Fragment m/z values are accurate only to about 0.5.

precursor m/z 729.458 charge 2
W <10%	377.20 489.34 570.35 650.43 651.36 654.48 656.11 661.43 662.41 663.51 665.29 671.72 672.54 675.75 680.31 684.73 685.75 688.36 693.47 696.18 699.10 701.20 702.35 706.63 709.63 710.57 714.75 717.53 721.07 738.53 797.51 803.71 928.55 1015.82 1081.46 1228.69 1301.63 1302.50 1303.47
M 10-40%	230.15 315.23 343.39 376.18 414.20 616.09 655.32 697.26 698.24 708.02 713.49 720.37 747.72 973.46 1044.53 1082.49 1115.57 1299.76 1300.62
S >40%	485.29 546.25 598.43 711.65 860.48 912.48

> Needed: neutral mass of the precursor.
1456.901 Da, found by subtracting 1.00728 from the m/z and multiplying the difference by 2.

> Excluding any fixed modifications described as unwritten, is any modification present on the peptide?
Yes; a TMT 6/10/11-plex tag on the N-terminus, a diglycine remnant of ubiquitin on K7 and a TMT 6/10/11-plex tag on K8.

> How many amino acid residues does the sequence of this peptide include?
Residues: 8.

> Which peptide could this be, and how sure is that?
[TMT6plex]-LAPSLEK[GG]K[TMT6plex]
Certainty: 0.95

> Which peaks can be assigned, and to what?
* 315.23 = a1
* 343.39 = b1
* 376.18 = y1
* 377.20 = y1 13C
* 414.20 = b2
* 570.35 = a4
* 598.43 = b4
* 693.47 = b5-H2O
* 711.65 = b5
* 720.37 = prec-H2O++
* 860.48 = y4
* 1044.53 = y6
* 1082.49 = b7
* 1115.57 = y7

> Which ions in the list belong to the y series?
y1, y4, y6 and y7.

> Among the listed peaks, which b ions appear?
b1, b2, b4, b5 and b7.

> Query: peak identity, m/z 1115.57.
What appears at m/z 1115.57 is y7, namely the last 7 residues (APSLEKK), charge 1+.